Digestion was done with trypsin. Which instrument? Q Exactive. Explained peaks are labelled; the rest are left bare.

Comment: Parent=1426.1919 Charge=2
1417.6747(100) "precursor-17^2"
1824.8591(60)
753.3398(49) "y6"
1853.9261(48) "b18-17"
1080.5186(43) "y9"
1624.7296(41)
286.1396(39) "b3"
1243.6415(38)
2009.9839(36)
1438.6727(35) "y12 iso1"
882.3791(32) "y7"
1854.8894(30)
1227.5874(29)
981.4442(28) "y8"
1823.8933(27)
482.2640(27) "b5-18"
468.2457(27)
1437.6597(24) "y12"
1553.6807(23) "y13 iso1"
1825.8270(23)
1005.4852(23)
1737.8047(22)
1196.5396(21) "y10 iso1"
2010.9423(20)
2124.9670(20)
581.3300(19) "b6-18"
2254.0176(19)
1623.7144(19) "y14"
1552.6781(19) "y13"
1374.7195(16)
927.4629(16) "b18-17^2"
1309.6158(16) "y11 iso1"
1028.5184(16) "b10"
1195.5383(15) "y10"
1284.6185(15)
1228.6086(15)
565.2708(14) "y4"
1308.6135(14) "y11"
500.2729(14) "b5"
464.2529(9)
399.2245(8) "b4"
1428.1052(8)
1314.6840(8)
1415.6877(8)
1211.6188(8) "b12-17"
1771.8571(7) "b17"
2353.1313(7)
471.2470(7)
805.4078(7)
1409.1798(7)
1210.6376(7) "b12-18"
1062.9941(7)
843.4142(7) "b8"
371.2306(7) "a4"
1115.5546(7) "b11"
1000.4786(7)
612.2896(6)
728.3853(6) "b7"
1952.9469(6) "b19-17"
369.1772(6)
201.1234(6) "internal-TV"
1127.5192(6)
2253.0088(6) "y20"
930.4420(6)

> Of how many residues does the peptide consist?
It has 26 residues.

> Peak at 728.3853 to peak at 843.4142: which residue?
Gap of 115.0289 observed, consistent with residue mass 115.0269 for aspartate (D).

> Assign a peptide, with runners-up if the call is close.
EGVITVEDGKSLADELDVVEGMQFDR [almost certain, 99%]

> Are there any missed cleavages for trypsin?
1 in total, after K10.